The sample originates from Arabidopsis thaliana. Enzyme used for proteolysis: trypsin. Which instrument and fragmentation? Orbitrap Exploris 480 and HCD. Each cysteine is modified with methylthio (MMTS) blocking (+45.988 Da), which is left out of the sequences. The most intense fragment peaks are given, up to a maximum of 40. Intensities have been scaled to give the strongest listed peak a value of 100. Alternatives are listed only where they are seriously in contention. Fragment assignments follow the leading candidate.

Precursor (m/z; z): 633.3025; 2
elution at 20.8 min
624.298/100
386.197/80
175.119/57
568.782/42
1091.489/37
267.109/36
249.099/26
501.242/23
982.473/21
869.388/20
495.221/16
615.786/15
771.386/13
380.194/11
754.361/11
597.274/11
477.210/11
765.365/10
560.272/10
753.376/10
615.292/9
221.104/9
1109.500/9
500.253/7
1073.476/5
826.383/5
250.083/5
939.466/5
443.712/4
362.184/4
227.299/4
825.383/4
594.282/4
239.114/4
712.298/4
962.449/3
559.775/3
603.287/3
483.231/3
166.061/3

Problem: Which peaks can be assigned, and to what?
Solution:
175.119	y1 +R
501.242	y5
771.386	y8 +GGR
386.197	y8^2
443.712	y9^2 +D
500.253	y10^2 +L
568.782	y11^2 +H
267.109	b2 +EH
380.194	b3 +L
495.221	b4 +D
765.365	b7 +GGR
1091.489	b11
483.231	y5-H2O
753.376	y8-H2O
754.361	y8-NH3
869.388	y9-NH3
982.473	y10-NH3
559.775	y11-H2O^2
560.272	y11-NH3^2
249.099	b2-H2O
362.184	b3-H2O
477.210	b4-H2O
1073.476	b11-H2O
239.114	a2
624.298	p-H2O^2

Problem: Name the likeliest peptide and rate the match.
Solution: EHLDGGRPGGDR (confident)

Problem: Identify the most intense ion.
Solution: Assignment for m/z 624.298: p-H2O^2, i.e. the whole peptide after loss of water.

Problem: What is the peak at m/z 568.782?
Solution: Peak m/z 568.782 -> y11^2: the last 11 residues (HLDGGRPGGDR), charge 2+.